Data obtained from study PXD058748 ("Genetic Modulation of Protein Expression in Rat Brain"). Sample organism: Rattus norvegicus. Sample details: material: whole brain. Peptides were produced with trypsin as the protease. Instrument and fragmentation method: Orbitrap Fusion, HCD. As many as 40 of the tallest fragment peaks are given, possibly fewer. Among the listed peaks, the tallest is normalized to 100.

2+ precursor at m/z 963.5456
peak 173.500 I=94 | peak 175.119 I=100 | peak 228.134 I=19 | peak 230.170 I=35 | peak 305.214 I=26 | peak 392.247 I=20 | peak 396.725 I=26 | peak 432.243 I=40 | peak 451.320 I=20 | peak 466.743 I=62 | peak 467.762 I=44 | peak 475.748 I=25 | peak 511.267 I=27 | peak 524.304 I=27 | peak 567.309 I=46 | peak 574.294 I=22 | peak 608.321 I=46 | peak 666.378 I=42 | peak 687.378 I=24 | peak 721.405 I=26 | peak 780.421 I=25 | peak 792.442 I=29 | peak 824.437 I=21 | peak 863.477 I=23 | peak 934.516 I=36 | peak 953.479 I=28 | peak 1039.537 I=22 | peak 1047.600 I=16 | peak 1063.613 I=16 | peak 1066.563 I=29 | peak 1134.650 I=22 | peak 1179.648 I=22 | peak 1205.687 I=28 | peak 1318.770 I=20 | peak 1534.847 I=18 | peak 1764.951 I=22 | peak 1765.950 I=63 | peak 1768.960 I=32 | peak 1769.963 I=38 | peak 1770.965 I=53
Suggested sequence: (+304.21)-SSELAAALLSVYLER (99%)
Molecular formula: C80[13C]7H145N19[15N]2O27
Calculated monoisotopic mass: 1925.0794 Da
Precursor mass error: -1.4 ppm
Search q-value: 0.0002
Protein's organism: Rattus norvegicus
Order not shown by the fragments: S2-E3, L9-E14
Peak labels:
175.119 y(1)
1063.613 y(9)
1134.650 y(10)
1205.687 y(11)
1318.770 y(12)
1534.847 y(14)
392.247 b(1)
608.321 b(3)
721.405 b(4)
792.442 b(5)
863.477 b(6)
934.516 b(7)
1047.600 b(8)
305.214 tag ion